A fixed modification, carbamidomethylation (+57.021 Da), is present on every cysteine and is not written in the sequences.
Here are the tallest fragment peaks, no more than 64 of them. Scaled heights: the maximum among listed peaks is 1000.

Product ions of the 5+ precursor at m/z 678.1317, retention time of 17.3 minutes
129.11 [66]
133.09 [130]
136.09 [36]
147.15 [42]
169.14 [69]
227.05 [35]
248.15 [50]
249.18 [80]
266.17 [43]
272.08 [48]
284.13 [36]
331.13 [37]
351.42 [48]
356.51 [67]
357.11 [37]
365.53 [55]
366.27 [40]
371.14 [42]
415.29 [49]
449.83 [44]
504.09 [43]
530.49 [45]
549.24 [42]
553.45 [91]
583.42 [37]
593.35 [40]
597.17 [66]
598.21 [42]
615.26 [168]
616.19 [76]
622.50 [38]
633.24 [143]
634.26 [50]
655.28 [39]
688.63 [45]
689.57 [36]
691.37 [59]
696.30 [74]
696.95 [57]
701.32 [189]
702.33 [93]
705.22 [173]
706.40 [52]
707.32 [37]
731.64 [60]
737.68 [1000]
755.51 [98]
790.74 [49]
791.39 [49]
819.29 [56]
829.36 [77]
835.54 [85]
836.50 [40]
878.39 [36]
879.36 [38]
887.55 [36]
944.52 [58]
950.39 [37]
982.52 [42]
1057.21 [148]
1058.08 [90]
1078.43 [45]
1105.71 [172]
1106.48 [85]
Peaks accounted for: 147.15 [y1], 248.15 [y2], 701.32 [y7], 887.55 [y16²⁺], 1057.21 [y19²⁺], 705.22 [y19³⁺], 1105.71 [y20²⁺], 737.68 [y20³⁺], 633.24 [b6], 272.08 [b2-NH3], 371.14 [b3-NH3], 615.26 [b6-H2O], 634.26 [b6 isotope], 702.33 [y7 isotope]
Proposed peptide: QCVSASPVSTCPPELMNHPEAQHKPGTVVTK (very likely, 90%)
Mods: only the fixed ones; Molecular formula: C143H232N42O47S3; Calculated monoisotopic mass: 3385.6217 Da; Precursor mass error: +0.1 ppm; Explained intensity: 46%; Bond coverage: 7 of 30; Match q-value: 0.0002

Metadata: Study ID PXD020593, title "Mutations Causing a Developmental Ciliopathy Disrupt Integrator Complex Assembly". Organisms in this study: Drosophila melanogaster and Homo sapiens. The sample: strain: S2. The proteins were cleaved with trypsin. The experiment used Orbitrap Fusion as its mass spectrometer. Low-resolution MS/MS; allow 0.5 m/z on fragment masses.